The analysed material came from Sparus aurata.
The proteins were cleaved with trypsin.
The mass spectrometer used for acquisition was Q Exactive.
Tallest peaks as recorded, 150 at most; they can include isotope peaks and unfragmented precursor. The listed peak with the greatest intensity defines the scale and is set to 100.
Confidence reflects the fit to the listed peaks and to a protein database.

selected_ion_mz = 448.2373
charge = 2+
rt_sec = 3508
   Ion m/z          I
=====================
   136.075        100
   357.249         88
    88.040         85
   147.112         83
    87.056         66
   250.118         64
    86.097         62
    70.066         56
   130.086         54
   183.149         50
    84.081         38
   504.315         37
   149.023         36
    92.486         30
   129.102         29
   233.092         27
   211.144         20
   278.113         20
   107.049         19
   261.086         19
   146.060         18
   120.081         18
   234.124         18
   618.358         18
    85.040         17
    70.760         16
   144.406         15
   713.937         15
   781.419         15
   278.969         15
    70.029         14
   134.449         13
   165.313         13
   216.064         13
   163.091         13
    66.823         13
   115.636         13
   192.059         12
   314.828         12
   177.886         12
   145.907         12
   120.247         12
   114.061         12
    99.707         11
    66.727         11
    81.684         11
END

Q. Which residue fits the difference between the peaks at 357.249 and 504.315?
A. The gap is 147.066, which matches phenylalanine (F), residue mass 147.068.

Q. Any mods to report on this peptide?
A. None to report.

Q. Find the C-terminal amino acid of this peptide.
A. Lysine, K.

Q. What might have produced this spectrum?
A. NYNFPIK
Reliability: confident, 99%

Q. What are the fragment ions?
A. P immonium 70.066; K-NH3 immonium 84.081; L/I immonium 86.097; a1 87.056; F immonium 120.081; y1-H2O 129.102; y1-NH3 130.086; Y immonium 136.075; y1 147.112; internal PI-CO 183.149; internal PI 211.144; a2 250.118; b2-NH3 261.086; b2 278.113; y3 357.249; y4 504.315; y5 618.358; y6 781.419

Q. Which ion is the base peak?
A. The ion at m/z 136.075 is Y immonium, corresponding to the immonium ion of tyrosine.

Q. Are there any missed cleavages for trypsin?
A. Zero missed sites.

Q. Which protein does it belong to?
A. Sulfotransferase (LOC115575714, A0A671Z0W0), residues 13 to 19.